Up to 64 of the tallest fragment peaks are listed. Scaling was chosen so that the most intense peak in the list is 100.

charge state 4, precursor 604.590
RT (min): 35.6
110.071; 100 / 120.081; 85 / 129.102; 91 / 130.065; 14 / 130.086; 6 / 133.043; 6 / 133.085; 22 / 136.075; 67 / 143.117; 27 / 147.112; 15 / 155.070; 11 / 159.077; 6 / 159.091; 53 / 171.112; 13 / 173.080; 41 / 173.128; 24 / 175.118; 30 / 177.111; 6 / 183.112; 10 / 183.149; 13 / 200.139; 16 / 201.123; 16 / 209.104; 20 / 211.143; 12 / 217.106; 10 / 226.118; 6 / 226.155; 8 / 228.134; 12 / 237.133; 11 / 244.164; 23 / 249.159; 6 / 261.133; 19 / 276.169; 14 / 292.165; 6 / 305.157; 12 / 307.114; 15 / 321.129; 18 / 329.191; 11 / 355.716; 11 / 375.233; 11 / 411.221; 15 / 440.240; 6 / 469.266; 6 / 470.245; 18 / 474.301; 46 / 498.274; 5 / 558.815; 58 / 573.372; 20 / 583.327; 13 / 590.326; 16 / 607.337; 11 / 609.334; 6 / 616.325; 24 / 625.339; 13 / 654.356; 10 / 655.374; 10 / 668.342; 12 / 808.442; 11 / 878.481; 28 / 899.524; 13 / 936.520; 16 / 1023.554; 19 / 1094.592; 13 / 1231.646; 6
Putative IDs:
- VTFKNPLVWVHASPEHVVVTR - 99%
Explained intensity: 48%; Cleavages seen: 14 of 20; Protein: Inter-alpha-trypsin inhibitor heavy chain H4 (ITIH4, Q14624); Position in protein: 785-805; Organism: Homo sapiens; Measured neutral mass: 2414.331 Da
Peak labels:
110.071; 100 "Imm-H" / 120.081; 85 "Imm-F" / 129.102; 91 "?" / 130.065; 14 "?" / 130.086; 6 "?" / 133.043; 6 "?" / 133.085; 22 "?" / 136.075; 67 "?" / 143.117; 27 "?" / 147.112; 15 "?" / 155.070; 11 "?" / 159.077; 6 "internal-AS" / 159.091; 53 "Imm-W" / 171.112; 13 "?" / 173.080; 41 "?" / 173.128; 24 "a2" / 175.118; 30 "y1" / 177.111; 6 "?" / 183.112; 10 "b2-18" / 183.149; 13 "internal-PL-28" / 200.139; 16 "?" / 201.123; 16 "b2" / 209.104; 20 "internal-HA" / 211.143; 12 "internal-PL" / 217.106; 10 "?" / 226.118; 6 "?" / 226.155; 8 "?" / 228.134; 12 "?" / 237.133; 11 "internal-VH" / 244.164; 23 "?" / 249.159; 6 "?" / 261.133; 19 "?" / 276.169; 14 "y2" / 292.165; 6 "?" / 305.157; 12 "?" / 307.114; 15 "?" / 321.129; 18 "?" / 329.191; 11 "?" / 355.716; 11 "y6^2+" / 375.233; 11 "y3" / 411.221; 15 "y11^3+" / 440.240; 6 "?" / 469.266; 6 "?" / 470.245; 18 "?" / 474.301; 46 "y4" / 498.274; 5 "?" / 558.815; 58 "?" / 573.372; 20 "y5" / 583.327; 13 "?" / 590.326; 16 "b5" / 607.337; 11 "?" / 609.334; 6 "y16^3+" / 616.325; 24 "y11^2+" / 625.339; 13 "?" / 654.356; 10 "?" / 655.374; 10 "?" / 668.342; 12 "?" / 808.442; 11 "y14^2+" / 878.481; 28 "?" / 899.524; 13 "b8" / 936.520; 16 "y8" / 1023.554; 19 "y9" / 1094.592; 13 "y10" / 1231.646; 6 "y11"

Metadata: The material is from Homo sapiens. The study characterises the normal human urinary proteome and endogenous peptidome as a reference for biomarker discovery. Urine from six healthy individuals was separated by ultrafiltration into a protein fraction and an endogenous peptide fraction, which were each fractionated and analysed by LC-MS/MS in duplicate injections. Sample details: material: urine; clinical group: healthy; extract: protein fraction (ultrafiltration retentate, digested); fraction: fraction 7-9; method: LC-MS/MS, Q Exactive. The fragments were produced by HCD.